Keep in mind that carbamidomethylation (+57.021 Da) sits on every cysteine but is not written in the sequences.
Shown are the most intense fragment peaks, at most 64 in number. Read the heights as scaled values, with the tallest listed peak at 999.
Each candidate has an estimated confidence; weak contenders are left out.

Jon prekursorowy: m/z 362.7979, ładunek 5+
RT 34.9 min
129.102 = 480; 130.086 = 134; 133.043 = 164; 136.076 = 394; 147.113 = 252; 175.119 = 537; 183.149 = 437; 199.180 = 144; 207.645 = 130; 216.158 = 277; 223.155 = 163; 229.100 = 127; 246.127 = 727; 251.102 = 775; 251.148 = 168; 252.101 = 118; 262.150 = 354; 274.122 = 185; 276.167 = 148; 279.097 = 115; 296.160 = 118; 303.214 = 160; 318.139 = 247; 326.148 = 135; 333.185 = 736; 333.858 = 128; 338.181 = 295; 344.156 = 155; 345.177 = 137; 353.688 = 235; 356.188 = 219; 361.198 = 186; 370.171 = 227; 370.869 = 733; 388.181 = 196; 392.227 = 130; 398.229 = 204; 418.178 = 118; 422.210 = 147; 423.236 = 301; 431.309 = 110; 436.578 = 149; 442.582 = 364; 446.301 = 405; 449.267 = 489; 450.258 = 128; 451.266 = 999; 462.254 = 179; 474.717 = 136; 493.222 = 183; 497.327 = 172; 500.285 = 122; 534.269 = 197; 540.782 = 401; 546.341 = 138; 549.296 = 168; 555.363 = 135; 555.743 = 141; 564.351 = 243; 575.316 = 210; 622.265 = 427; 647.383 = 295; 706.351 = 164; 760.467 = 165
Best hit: QGTTPPIW[Dioxidation]HLTDKKR
Estimated confidence: fairly confident
Modifications: dioxidation on W8; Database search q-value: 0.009; Source protein: Double-stranded RNA-specific adenosine deaminase (ADAR, P55265); Position in protein: 346-360; Organism: Homo sapiens; Order not shown by the fragments: Q1-T4, P6-W8
Matched peaks:
y1+: 175.119
y3-NH3++: 207.645
y3++: 216.158
y2+: 303.214
b4-H2O+: 370.171
b4+: 388.181
y3+: 431.309
y10+++: 442.582
y7++: 449.267
y4+: 546.341
y8-H2O++: 549.296
y5+: 647.383
y6+: 760.467

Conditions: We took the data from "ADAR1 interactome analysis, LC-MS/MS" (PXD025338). Sample from Homo sapiens. Sample conditions: strain: HEK-293T; material: cells. Digestion of the proteins employed trypsin. Instrument: Q Exactive; fragmentation: HCD.